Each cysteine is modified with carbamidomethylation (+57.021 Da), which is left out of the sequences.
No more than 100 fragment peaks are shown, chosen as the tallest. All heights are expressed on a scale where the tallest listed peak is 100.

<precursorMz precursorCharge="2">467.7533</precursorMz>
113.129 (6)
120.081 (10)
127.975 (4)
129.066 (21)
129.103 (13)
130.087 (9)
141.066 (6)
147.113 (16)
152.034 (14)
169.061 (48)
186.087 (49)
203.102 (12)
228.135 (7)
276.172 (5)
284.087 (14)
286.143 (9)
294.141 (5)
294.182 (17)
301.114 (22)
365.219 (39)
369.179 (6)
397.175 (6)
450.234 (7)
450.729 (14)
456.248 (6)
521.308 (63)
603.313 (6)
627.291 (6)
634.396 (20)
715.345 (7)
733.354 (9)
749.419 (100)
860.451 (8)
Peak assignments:
y1: 147.11
y2: 294.18
y3: 365.22
y5: 521.31
y6: 634.40
y7: 749.42
b2: 186.09
b3: 301.11
y1-H2O: 129.10
y1-NH3: 130.09
y2-H2O: 276.17
y8-NH3: 860.45
b2-NH3: 169.06
b3-NH3: 284.09
b4-NH3: 397.18
int GVA: 228.14
imm(F): 120.08
Peptide call: GQDLGVAFK
Conf.: 99%
Formula: C42H67N11O13
Monoisotopic mass: 933.4920 Da
Precursor mass error: +0.1 ppm
Backbone bonds with an ion: 6 of 8
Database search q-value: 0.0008
Source protein: Heterogeneous nuclear ribonucleoprotein U (HNRNPU, Q00839)
Organism: Homo sapiens
Peptide ends: one end was not made by the enzyme
Residues the ladder does not order: G1-Q2, G5-V6

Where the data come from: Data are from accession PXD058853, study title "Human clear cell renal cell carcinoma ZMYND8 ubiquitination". Sample: Homo sapiens. Sample conditions: strain: HEK293T; material: cell lysate immunoprecipitate; genotype: overexpression of tagged ZMYND8, ubiquitin and SPOP. Protein cleavage by trypsin. Source instrument: LTQ Orbitrap Elite. Fragment m/z values are singly charged equivalents where a charge could be assigned, and as recorded otherwise.